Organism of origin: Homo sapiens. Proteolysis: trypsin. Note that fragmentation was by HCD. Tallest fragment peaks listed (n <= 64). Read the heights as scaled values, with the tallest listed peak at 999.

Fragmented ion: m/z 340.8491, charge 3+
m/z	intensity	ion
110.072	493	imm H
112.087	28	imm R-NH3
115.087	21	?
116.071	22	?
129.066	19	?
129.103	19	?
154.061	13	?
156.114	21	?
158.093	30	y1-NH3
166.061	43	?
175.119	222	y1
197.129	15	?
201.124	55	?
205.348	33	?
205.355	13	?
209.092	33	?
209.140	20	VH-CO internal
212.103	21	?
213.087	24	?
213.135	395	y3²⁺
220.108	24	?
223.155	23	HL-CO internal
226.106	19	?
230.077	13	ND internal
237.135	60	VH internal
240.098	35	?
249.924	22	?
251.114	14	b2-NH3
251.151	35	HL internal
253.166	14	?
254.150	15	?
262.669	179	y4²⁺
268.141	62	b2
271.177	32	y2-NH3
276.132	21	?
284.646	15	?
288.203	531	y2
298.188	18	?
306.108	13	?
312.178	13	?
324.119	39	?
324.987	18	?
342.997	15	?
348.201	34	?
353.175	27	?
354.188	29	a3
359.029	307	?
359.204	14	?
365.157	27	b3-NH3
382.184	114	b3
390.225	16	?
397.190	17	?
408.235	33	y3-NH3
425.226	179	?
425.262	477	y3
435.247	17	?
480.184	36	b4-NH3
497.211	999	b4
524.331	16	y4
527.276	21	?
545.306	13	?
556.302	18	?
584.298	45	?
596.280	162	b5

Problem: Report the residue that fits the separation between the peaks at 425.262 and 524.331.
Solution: A difference of 99.069 is observed; it matches valine (V), residue mass 99.068.

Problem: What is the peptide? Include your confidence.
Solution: [Gln->pyro-Glu]-QRNDVHLR
Match probability: 99%

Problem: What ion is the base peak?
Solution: The annotation at m/z 497.211 is b4, which stands for the first 4 residues (QRND), charge 1+.

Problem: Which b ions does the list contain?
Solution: b2, b3, b4 and b5.